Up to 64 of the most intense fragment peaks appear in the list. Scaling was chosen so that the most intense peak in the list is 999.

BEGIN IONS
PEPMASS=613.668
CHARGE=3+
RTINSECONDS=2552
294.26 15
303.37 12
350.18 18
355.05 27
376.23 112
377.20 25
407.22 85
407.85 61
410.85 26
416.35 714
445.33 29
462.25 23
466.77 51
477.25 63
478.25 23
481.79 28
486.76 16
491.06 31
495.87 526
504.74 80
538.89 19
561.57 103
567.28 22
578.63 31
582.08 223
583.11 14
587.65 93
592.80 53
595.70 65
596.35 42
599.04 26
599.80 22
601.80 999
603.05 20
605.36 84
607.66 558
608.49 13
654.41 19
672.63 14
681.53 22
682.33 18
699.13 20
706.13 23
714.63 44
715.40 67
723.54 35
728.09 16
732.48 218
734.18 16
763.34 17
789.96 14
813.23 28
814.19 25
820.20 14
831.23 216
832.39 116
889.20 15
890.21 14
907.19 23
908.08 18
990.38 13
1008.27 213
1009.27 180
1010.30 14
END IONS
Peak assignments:
y1+: 376.23
y1+ iso1: 377.20
b6++: 410.85
y5++: 416.35
b7-H2O++: 445.33
y6++: 466.77
y2+: 477.25
y2+ iso1: 478.25
b8-H2O++: 495.87
b8++: 504.74
y9++: 567.28
y3+: 605.36
p-H2O+++: 607.66
b12++: 732.48
y5+: 831.23
y5+ iso1: 832.39
b8+: 1008.27
Likeliest peptide: [TMT6plex]-TEFVGGSTPEQTK[TMT6plex]
ID confidence: 0.99
Modified residues: a TMT 6/10/11-plex tag on the N-terminus and a TMT 6/10/11-plex tag on K13
Bond coverage: 7 of 12
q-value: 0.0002
From protein: Autophagy-related protein 2 homolog B (Atg2b, Q80XK6)
Residues: 790-802
Species: Mus musculus

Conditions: Organism: Mus musculus. Protein digestion was performed with trypsin. Fragmentation = CID. MS2 resolution: low (0.5 m/z tolerance).